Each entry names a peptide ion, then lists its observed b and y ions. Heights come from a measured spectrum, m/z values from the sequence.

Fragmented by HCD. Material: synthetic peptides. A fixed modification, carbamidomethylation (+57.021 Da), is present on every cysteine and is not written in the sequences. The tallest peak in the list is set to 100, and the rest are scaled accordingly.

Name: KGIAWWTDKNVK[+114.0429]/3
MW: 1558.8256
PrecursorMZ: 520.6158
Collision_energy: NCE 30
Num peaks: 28
186.124 8 b2+
261.156 46 y1+
278.666 5 b5++
299.208 13 b3+
359.198 1 y5++
360.224 14 y2+
370.245 34 b4+
371.705 10 b6++
409.722 5 y6++
422.229 2 b7++
474.267 15 y3+
502.762 2 y7++
543.790 3 b9++
556.324 100 b5+
600.812 24 b10++
602.362 11 y4+
631.320 4 y9++
650.346 43 b11++
687.862 10 y10++
716.373 4 y11++
717.389 33 y5+
742.404 33 b6+
818.437 43 y6+
843.451 5 b7+
958.478 12 b8+
1004.516 8 y7+
1086.573 8 b9+
1299.684 2 b11+

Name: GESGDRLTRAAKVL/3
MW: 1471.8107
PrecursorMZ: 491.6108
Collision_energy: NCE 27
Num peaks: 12
132.102 38 y1+
187.071 12 b2+
231.170 11 y2+
274.103 2 b3+
446.152 3 b5+
486.746 3 b9++
514.340 18 y9++
557.784 3 b11++
600.365 4 y11++
621.831 100 b12++
643.881 34 y12++
671.365 72 b13++

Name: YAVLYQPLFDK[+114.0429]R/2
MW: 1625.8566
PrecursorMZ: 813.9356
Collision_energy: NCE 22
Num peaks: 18
235.108 11 b2+
334.176 25 b3+
417.257 12 y2+
447.260 19 b4+
509.277 3 y7++
532.284 6 y3+
590.809 3 y8++
610.324 19 b5+
647.351 20 y9++
679.352 5 y4+
696.885 18 y10++
738.382 28 b6+
889.489 100 y6+
948.519 3 b8+
1017.548 46 y7+
1180.611 40 y8+
1210.614 4 b10+
1293.695 14 y9+

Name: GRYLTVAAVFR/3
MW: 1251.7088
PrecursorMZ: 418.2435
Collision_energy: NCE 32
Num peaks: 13
175.119 45 y1+
214.130 11 b2+
282.169 5 y5++
322.187 24 y2+
377.193 7 b3+
421.256 45 y3+
490.277 12 b4+
492.293 74 y4+
563.330 100 y5+
591.325 47 b5+
662.398 35 y6+
690.393 20 b6+
761.430 9 b7+

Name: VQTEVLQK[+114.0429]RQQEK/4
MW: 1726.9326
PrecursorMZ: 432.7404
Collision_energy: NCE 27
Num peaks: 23
147.113 6 y1+
228.134 24 b2+
276.155 2 y2+
329.182 6 b3+
344.690 4 y5++
391.223 7 y8+++
404.214 1 y3+
424.246 3 y9+++
442.249 2 b10+++
458.225 16 b4+
465.759 22 y6++
500.942 12 y11+++
520.790 11 b8++
529.789 63 y7++
532.273 14 y4+
543.629 2 y12+++
557.293 10 b5+
586.331 100 y8++
635.865 81 y9++
688.374 1 y5+
700.386 30 y10++
750.910 5 y11++
930.512 2 y6+

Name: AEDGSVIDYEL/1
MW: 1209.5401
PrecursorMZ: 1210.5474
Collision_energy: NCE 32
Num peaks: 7
201.087 79 b2+
316.114 49 b3+
373.135 72 b4+
460.167 72 b5+
559.236 100 b6+
672.320 26 b7+
787.347 46 b8+

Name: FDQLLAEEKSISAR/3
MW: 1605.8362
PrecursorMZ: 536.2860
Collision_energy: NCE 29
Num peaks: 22
175.119 5 y1+
246.156 1 y2+
263.103 27 b2+
331.203 4 y6++
333.188 13 y3+
391.161 23 b3+
395.725 10 y7++
446.272 8 y4+
460.246 10 y8++
495.764 61 y9++
504.245 6 b4+
533.304 37 y5+
552.306 92 y10++
608.848 81 y11++
661.399 15 y6+
672.878 64 y12++
730.391 100 y13++
790.442 16 y7+
919.484 18 y8+
990.521 30 y9+
1103.605 16 y10+
1216.690 2 y11+

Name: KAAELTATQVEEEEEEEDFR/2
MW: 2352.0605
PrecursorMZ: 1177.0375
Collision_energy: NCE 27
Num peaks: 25
175.119 9 y1+
200.139 5 b2+
271.176 10 b3+
322.187 100 y2+
400.219 19 b4+
437.214 13 y3+
513.303 38 b5+
566.257 11 y4+
614.351 31 b6+
685.388 44 b7+
695.299 15 y5+
786.436 27 b8+
824.342 16 y6+
914.494 26 b9+
953.385 15 y7+
1013.563 33 b10+
1077.471 6 y18++
1082.427 16 y8+
1142.605 15 b11+
1211.470 22 y9+
1271.648 6 b12+
1340.512 26 y10+
1400.690 5 b13+
1439.581 18 y11+
1567.639 7 y12+

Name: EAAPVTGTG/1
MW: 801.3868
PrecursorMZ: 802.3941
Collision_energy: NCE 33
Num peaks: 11
177.087 11 y2+
201.087 8 b2+
234.108 3 y3+
272.124 15 b3+
335.156 27 y4+
369.177 10 b4+
434.225 3 y5+
468.245 10 b5+
531.277 100 y6+
569.293 8 b6+
602.314 18 y7+

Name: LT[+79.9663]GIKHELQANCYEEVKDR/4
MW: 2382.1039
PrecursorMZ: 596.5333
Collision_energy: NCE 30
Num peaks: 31
175.119 44 y1+
259.158 20 y4++
290.146 21 y2+
295.105 8 b2+
297.157 4 b5++
323.680 12 y5++
388.201 11 y6++
418.241 56 y3+
430.207 12 b7++
465.211 5 b4+
469.733 18 y7++
486.749 6 b8++
517.309 49 y4+
549.748 38 y8++
586.297 11 b10++
597.609 28 y14+++
606.769 62 y9++
640.307 36 y15+++
642.288 100 y10++
646.352 79 y5+
697.009 80 y17+++
706.317 71 y11++
723.334 15 b12++
762.859 36 y12++
775.394 88 y6+
827.380 29 y13++
895.910 38 y14++
938.458 44 y7+
1098.488 15 y8+
1212.531 19 y9+
1283.568 6 y10+

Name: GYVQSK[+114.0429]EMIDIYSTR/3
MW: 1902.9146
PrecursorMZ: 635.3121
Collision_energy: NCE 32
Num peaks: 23
175.119 10 y1+
221.092 32 b2+
263.635 2 y4++
276.167 5 y2+
320.160 11 b3+
363.199 26 y3+
448.219 2 b4+
526.262 77 y4+
535.251 3 b5+
639.346 52 y5+
685.343 6 y10++
728.859 4 y11++
754.373 100 y6+
777.389 3 b6+
842.422 3 y13++
867.457 32 y7+
906.432 7 b7+
998.498 23 y8+
1037.472 9 b8+
1127.540 22 y9+
1265.583 5 b10+
1369.678 2 y10+
1456.710 5 y11+

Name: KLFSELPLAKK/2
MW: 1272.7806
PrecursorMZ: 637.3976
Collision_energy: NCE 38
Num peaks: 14
147.113 33 y1+
242.186 18 b2+
275.208 36 y2+
346.245 27 y3+
389.255 6 b3+
459.329 6 y4+
556.382 100 y5+
605.329 12 b5+
669.466 24 y6+
718.413 33 b6+
798.508 6 y7+
885.540 33 y8+
1032.609 61 y9+
1145.693 27 y10+